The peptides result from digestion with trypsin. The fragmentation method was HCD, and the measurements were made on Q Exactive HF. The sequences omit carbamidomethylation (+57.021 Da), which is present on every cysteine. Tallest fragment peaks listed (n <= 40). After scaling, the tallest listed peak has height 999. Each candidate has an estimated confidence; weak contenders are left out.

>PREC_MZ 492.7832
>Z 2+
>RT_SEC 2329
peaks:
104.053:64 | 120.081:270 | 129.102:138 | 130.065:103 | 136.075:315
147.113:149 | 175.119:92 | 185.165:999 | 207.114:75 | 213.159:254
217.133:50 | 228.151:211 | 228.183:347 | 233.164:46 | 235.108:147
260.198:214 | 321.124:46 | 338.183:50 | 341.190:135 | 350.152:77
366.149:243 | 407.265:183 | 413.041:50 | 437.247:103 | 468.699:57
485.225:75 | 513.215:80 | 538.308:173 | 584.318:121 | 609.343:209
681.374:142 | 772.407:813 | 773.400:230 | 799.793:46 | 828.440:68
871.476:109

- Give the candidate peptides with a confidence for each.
  1. LVYAMFLK	0.99

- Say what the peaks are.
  [(185.165, "a2+"), (772.407, "y6+"), (136.075, "immonium Y"), (120.081, "immonium F"), (213.159, "b2+"), (366.149, "YAM internal"), (260.198, "y2+"), (609.343, "y5+"), (407.265, "y3+"), (538.308, "y4+"), (147.113, "y1+"), (235.108, "YA internal"), (129.102, "y1-H2O+"), (871.476, "y7+"), (513.215, "YAMF internal"), (350.152, "AMF internal"), (207.114, "YA-CO internal"), (104.053, "immonium M")]

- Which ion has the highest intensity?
  The ion a2+ gives the peak at m/z 185.165; it corresponds to the first 2 residues (LV), charge 1+, minus CO.

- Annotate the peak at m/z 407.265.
  mz=407.265; ion=y3+; description=the last 3 residues (FLK), charge 1+